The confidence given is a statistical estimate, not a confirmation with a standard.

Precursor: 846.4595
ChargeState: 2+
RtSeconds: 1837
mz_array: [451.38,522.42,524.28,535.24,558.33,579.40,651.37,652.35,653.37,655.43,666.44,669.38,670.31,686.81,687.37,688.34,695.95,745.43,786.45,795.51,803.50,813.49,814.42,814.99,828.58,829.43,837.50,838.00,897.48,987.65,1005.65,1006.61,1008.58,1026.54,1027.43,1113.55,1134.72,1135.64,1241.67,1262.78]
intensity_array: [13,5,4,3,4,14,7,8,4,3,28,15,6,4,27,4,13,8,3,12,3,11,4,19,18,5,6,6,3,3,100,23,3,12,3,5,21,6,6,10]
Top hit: TTVQQEPLESGAK[TMTpro]
How sure: very strong
Mods: a TMTpro tag on K13 | Molecular formula: C66[13C]7H123N17[15N]2O26 | Monoisotopic mass: 1690.9062 Da | Error: -1.0 ppm | Backbone bonds with an ion: 10 of 12 | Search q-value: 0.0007 | Protein match: YLP motif-containing protein 1 (YLPM1, P49750) | Location: 258-270 | Precursor neutral mass: 1690.904 Da | Residues whose order the peaks leave open: P7-L8
Peak annotations: 451.38 = y1+, 522.42 = y2+, 558.33 = b5+, 579.40 = y3+, 666.44 = y4+, 669.38 = b6-H2O+, 687.37 = b6+, 688.34 = b6+ M+1, 695.95 = y10++, 745.43 = y11++, 795.51 = y5+, 837.50 = parent-H2O++, 897.48 = b8+, 987.65 = y7-H2O+, 1005.65 = y7+, 1006.61 = y7+ M+1, 1008.58 = b9-H2O+, 1026.54 = b9+, 1027.43 = b9+ M+1, 1113.55 = b10+, 1134.72 = y8+, 1135.64 = y8+ M+1, 1241.67 = b12+, 1262.78 = y9+

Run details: Sample origin: Homo sapiens. Sample conditions: strain: Ramos; material: cells; extract: streptavidin enrichment of probe-labelled proteins (protein-directed ABPP); method: TMT multiplex, MS3, Orbitrap; multiplexed conditions: DMSO or competitors FWG-1A, FWG-1B, FWG-2A, FWG-2B (50 µM, 3 h) followed by alkyne probes FWG-3A, FWG-3B, FWG-4A, FWG-4B (10 µM, 1 h); fraction: 03. Peptides were generated by digestion with trypsin. Fragmentation: CID. MS2 resolution: low (0.5 m/z tolerance).